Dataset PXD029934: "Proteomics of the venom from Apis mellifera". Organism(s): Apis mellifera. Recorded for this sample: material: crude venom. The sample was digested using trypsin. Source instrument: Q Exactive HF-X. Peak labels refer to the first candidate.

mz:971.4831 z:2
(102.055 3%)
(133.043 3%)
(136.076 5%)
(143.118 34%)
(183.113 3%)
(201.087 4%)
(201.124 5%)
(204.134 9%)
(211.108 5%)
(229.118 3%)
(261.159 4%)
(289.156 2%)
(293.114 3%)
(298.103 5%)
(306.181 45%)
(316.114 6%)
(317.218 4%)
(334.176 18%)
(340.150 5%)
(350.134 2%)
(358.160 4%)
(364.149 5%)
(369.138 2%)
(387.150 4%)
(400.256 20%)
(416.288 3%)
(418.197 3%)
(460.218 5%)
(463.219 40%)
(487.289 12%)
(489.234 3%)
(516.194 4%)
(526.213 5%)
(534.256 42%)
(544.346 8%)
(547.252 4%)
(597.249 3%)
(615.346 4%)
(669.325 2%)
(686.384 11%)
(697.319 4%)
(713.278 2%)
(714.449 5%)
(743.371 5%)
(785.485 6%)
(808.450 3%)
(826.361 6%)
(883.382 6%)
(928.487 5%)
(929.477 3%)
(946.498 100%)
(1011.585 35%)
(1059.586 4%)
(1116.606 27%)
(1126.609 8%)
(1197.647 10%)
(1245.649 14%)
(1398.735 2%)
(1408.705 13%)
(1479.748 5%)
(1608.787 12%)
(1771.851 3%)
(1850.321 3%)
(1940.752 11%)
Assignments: y(2) (204.134), y(4) (400.256), y(5) (487.289), y(6) (615.346), y(7) (686.384), y(9) (946.498), y(10) (1059.586), y(11) (1116.606), y(12) (1245.649), y(13) (1408.705), y(14) (1479.748), y(15) (1608.787), y(16) (1771.851), b(2) (334.176), b(3) (463.219), b(4) (534.256), b(5) (697.319), b(6) (826.361), b(7) (883.382), y(9)-H2O (928.487), y(9)-NH3 (929.477), a(1) (143.118), a(2) (306.181), a(5) (669.325), internal EA (201.087), internal YE (293.114), internal YEG (350.134), internal YEA (364.149), internal PYAQ (460.218), internal PYAQS (547.252), Imm-E (102.055), Imm-Y (136.076)
Candidates:
#1 [+57.0215]-LYEAYEGIPYAQSPVGK (90%)
Mods: carbamidomethylation on the N-terminus; Elemental formula: C90H132N20O28; Theoretical neutral mass: 1940.9520 Da; Bond coverage: 13 of 16; Organism: Apis mellifera